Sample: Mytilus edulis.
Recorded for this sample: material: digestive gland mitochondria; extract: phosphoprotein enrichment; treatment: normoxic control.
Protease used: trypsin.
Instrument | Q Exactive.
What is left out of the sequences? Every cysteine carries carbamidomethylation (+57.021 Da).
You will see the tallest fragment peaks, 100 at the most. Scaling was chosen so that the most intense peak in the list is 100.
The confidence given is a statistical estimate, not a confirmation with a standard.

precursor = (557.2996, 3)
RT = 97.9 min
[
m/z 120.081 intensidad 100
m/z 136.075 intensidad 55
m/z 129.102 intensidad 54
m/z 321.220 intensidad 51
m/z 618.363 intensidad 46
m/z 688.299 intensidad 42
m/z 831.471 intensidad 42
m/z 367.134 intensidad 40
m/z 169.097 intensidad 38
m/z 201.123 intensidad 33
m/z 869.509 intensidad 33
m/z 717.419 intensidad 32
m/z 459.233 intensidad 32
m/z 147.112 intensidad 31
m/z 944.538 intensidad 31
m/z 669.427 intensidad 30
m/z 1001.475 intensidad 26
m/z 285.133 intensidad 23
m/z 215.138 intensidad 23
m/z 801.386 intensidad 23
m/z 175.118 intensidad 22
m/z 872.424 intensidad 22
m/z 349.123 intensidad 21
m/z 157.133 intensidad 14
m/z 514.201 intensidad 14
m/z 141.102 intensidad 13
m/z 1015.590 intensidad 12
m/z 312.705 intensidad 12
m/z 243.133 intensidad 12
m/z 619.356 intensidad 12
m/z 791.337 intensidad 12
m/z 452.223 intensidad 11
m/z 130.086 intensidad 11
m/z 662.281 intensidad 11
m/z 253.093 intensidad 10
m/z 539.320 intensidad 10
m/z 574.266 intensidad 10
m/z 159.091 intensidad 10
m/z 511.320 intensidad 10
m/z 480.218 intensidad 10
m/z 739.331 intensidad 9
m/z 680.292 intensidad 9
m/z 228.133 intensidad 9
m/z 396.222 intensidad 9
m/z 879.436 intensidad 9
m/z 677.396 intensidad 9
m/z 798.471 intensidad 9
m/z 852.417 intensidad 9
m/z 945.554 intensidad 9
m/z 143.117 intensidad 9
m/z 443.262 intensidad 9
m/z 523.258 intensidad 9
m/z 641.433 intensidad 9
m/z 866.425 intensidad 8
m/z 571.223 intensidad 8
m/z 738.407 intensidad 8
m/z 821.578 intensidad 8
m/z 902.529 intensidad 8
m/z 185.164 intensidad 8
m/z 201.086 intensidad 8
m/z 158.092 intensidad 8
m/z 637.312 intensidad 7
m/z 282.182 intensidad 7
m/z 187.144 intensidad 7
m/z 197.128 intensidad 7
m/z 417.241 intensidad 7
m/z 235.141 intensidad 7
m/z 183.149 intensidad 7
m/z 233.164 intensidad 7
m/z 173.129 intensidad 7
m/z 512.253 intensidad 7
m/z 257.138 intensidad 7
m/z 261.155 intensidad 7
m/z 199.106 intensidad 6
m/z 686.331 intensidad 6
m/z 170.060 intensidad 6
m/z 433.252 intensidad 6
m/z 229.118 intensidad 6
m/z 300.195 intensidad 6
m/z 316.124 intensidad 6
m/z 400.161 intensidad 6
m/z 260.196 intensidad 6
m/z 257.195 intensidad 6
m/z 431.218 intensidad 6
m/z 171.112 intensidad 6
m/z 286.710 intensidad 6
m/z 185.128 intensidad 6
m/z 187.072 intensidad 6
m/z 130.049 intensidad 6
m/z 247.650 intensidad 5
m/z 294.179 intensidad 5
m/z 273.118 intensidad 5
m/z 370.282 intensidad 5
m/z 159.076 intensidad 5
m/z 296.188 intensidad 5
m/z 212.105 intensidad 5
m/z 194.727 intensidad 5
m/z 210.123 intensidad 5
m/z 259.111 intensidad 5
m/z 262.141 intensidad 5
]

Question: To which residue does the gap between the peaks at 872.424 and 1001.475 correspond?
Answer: A residue mass of 129.043, that of glutamate (E), matches the observed gap of 129.051.

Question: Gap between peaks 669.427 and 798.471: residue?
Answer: The interval measures 129.044 and matches glutamate (E), residue mass 129.043.

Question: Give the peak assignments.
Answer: y4 459.233, y5 574.266, y6 688.299, y7 801.386, y8 872.424, y9 1001.475, b2 257.195, b2(2+) 129.102, b4 443.262, b6 669.427, b7 798.471, b8 869.509, b5-NH3 539.320, a6 641.433, internal-NDH 367.134, internal-DHF 400.161, internal-INDH 480.218, internal-NDHF 514.201, Imm-F 120.081

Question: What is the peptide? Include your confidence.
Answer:
1) KKADLIEAINDHFGV | very high

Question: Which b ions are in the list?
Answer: b2, b4, b6, b7 and b8.

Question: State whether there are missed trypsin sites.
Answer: Cleavage was missed after K1 and K2, for a total of 2.